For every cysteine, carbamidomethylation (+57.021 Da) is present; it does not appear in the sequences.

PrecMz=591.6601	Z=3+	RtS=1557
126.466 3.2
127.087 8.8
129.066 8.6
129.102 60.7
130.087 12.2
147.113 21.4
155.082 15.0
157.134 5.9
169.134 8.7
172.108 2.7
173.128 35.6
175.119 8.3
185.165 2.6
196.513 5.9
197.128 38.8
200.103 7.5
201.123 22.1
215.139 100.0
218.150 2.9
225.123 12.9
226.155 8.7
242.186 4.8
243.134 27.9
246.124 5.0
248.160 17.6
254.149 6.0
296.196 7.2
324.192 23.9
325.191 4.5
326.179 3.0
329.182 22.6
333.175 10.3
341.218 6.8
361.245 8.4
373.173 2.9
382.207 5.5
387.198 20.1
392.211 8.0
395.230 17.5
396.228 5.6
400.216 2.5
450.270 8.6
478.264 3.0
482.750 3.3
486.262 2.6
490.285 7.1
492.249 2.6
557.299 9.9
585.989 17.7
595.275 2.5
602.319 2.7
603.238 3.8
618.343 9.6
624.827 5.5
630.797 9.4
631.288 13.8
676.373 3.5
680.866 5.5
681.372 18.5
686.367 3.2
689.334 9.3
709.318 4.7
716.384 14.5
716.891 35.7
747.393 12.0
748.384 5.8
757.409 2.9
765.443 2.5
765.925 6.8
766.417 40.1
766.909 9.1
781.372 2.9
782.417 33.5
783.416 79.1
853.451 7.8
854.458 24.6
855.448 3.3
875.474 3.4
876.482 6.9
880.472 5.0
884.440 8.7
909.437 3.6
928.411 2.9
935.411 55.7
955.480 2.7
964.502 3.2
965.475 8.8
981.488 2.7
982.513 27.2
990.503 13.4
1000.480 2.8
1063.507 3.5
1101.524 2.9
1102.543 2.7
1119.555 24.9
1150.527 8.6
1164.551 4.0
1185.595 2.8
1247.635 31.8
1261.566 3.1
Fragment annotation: 147.113 [y1 +K], 248.160 [y2 +T], 361.245 [y3 +L], 490.285 [y4 +E], 618.343 [y5 +Q], 747.393 [y6 +E], 875.474 [y7 +K], 990.503 [y8 +D], 1119.555 [y9 +E], 1247.635 [y10 +K], 680.866 [y11^2 +L], 716.384 [y12^2 +A], 765.925 [y13^2 +V], 243.134 [b2 +EL], 129.102 [y1-H2O], 130.087 [y1-NH3], 1101.524 [y9-H2O], 1102.543 [y9-NH3], 757.409 [y13-NH3^2], 225.123 [b2-H2O], 324.192 [b3-H2O], 395.230 [b4-H2O], 765.443 [b7-H2O], 880.472 [b8-H2O], 215.139 [a2], 585.989 [precursor-NH3^3], 373.173 [internal KED]
What it could be:
1. ELVALKEDKEQELTK, 0.99
Modified residues: none; Elemental formula: C77H133N19O28; Calculated mass: 1771.9567 Da; Precursor mass error: +1.0 ppm; Intensity explained: 37%; Backbone bonds with an ion: 13 of 14; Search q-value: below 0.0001; From protein: MEI5 protein (SMACR_08410, A0A8S8ZLR3); Location: 220-234; Species: Sordaria macrospora; Observed mass: 1771.958 Da; Order not shown by the fragments: E1-L2
Likely interfering peptide: EIGPVQSKPENFDGEK, 3+, precursor 591.96. Ions: 333.175 [y3], 595.275 [y5], 709.318 [y6], 935.411 [y8], 1063.507 [y9], 1150.527 [y10]

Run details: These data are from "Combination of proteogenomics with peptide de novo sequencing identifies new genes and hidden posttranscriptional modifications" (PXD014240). The sample under study is from Sordaria macrospora. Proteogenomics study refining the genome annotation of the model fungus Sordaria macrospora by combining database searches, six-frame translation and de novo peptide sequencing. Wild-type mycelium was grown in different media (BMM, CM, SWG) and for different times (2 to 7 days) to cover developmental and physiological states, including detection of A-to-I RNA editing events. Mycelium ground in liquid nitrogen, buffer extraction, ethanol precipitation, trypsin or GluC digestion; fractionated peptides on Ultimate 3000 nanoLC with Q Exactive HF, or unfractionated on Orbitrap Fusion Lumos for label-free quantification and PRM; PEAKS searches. Experimental condition: strain: R19027 (wild type); genotype: wild type; genome: PRJNA391581; material: mycelium; time: 7 days; medium: BMM liquid medium; method: trypsin digestion, pH 8. Protease for the digest: trypsin.